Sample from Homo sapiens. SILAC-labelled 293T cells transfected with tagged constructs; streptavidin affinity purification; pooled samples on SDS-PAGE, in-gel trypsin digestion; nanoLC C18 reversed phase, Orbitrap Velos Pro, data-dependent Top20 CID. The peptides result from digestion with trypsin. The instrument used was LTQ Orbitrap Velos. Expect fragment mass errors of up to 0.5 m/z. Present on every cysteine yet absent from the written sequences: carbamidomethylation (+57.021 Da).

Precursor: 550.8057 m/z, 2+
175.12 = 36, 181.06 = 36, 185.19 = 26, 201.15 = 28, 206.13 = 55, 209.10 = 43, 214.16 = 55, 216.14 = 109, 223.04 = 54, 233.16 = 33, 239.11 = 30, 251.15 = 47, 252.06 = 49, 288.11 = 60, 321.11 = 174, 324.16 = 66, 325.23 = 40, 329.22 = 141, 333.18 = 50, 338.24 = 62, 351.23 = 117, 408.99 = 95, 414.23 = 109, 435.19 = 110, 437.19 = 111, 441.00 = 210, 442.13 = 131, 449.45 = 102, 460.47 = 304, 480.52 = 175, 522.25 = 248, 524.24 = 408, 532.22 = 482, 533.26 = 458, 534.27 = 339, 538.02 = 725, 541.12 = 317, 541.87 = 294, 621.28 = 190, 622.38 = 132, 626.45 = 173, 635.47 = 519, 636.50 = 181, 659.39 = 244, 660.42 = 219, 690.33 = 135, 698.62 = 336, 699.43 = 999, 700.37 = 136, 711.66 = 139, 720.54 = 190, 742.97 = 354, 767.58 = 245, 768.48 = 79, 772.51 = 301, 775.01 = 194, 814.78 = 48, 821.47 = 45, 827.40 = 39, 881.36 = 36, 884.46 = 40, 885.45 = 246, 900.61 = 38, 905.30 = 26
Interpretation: SQLLSYIDR(+6.02) (long shot, 30%); alternatively another sequence or form (likely, 70%)
Measured neutral mass: 1099.597 Da
Marked peaks:
y1 +R(+6.02): 181.06
y5: 659.39
y6 +L: 772.51
y7 +L: 885.45
b2 +SQ: 216.14
b3 +L: 329.22